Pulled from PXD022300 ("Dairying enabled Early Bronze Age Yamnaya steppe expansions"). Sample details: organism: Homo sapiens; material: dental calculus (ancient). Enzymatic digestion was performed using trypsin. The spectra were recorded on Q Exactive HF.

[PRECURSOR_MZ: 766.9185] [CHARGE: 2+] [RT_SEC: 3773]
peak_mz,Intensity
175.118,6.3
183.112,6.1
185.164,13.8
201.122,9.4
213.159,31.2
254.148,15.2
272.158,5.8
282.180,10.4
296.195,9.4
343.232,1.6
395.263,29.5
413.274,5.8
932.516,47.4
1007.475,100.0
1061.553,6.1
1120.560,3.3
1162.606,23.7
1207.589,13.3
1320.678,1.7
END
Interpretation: VLLSIPSELGYGER
Probability: 0.90
PTMs: none; Molecular formula: C69H113N17O22; Share of listed intensity explained: 65%; Backbone bonds with an ion: 5 of 13; Measured neutral mass: 1531.822 Da; Residues the ladder does not order: V1-L2, P6-E13
Interpreted peaks: 175.118 y1 | 183.112 internal-LS-H2O | 185.164 a2 | 201.122 internal-LS | 213.159 b2 | 395.263 b4-H2O | 413.274 b4 | 1007.475 y9 | 1120.560 y10 | 1207.589 y11 | 1320.678 y12